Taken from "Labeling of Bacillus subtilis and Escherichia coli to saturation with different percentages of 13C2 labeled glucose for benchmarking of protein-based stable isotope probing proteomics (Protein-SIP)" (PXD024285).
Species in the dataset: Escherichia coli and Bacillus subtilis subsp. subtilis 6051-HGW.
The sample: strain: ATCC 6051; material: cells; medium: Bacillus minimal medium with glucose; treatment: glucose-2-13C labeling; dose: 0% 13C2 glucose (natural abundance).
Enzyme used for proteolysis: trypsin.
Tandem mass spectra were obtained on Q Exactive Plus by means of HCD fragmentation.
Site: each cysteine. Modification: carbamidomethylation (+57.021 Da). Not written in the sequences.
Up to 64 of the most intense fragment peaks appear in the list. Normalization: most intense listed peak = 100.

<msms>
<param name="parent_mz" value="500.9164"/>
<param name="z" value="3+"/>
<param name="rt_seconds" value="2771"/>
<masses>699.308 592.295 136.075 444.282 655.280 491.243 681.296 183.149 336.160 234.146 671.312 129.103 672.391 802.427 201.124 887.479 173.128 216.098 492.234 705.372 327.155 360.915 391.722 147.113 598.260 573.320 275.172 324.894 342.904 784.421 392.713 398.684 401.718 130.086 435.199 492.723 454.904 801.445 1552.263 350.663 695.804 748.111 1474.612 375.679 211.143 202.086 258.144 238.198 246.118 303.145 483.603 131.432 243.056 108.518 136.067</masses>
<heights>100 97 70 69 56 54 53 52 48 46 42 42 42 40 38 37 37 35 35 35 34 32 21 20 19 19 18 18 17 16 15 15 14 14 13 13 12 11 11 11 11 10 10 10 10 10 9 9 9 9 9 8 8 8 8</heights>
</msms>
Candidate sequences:
  YRDYTPLTSEQK | 0.99
Formula: C66H101N17O23; Calculated monoisotopic mass: 1499.7256 Da; Share of listed intensity explained: 50%; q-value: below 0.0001; Protein: Flagellar hook-associated protein 2 (fliD, P39738); Residues whose order the peaks leave open: Y1-D3, S9-E10
Labelled peaks:
147.113 y1
275.172 y2
491.243 y4
592.295 y5
705.372 y6
802.427 y7
401.718 y7^2
435.199 b3
598.260 b4
699.308 b5
398.684 b6^2
129.103 y1-H2O
130.086 y1-NH3
258.144 y2-NH3
784.421 y7-H2O
392.713 y7-H2O^2
303.145 b2-NH3
681.296 b5-H2O
671.312 a5
183.149 internal PL-CO
211.143 internal PL
136.075 immonium Y
Likely co-fragmented peptide: LSQVEPISK/2 at m/z 500.79, with b2 201.124, y2 234.146, y4 444.282, y5 573.320, y6 672.391, y8 887.479